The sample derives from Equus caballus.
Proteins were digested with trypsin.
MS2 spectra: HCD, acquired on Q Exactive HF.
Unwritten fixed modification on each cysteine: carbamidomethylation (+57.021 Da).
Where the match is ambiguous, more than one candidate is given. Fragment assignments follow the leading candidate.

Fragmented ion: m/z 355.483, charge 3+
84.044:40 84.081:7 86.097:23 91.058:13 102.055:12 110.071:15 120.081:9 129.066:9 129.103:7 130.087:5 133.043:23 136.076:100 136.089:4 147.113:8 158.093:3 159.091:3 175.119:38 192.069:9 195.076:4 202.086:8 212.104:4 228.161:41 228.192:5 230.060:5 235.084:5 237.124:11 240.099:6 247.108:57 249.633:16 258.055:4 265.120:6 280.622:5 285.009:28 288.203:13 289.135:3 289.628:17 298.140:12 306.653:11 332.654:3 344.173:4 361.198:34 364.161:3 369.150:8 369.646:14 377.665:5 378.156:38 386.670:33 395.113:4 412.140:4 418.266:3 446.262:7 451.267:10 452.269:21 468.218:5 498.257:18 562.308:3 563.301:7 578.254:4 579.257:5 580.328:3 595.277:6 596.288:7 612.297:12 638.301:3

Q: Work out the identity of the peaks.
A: [(136.076, "imm. Y"), (84.044, "imm. E-H2O"), (378.156, "y5-NH3++"), (175.119, "y1"), (361.198, "y2"), (386.670, "y5++"), (133.043, "imm. C(cam)"), (498.257, "y3"), (249.633, "y3++"), (110.071, "imm. H"), (102.055, "a1"), (298.140, "y4-NH3++"), (612.297, "y4"), (306.653, "y4++"), (595.277, "y4-NH3"), (265.120, "a2"), (344.173, "y2-NH3"), (412.140, "internal-CNH"), (158.093, "y1-NH3"), (159.091, "imm. W")]

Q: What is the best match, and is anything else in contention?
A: EYCNHWR (0.99)

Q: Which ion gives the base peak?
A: The ion imm. Y gives the peak at m/z 136.076; it corresponds to the immonium ion of tyrosine.

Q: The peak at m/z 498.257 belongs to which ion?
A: What appears at m/z 498.257 is y3, namely the last 3 residues (HWR), charge 1+.